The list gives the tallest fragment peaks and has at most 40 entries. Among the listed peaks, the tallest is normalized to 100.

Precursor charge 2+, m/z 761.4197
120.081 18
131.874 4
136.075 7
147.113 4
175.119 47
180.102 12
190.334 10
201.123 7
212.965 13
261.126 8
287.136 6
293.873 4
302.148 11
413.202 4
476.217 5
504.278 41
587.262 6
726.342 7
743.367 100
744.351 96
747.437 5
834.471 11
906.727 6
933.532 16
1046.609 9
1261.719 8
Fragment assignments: y1 = 175.119, y9 = 933.532, y8 = 834.471, y10 = 1046.609, y12 = 1261.719, b2 = 261.126, y7 = 747.437, b4 = 476.217
Candidate: LM[Oxidation]SQIVSSITASLR (highly likely)
Mods: oxidation on M2 | Molecular formula: C64H116N18O22S | Calculated mass: 1520.8232 Da | Bonds covered: 6 of 13 | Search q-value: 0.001 | Neutral mass: 1520.825 Da | Order taken from the database: L1-M2, S3-Q4, S8-L13

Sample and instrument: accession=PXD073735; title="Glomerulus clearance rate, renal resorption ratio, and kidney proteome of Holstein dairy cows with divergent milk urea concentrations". Taxonomy: Bos taurus. Proteolysis: trypsin. Data acquired on Q Exactive HF.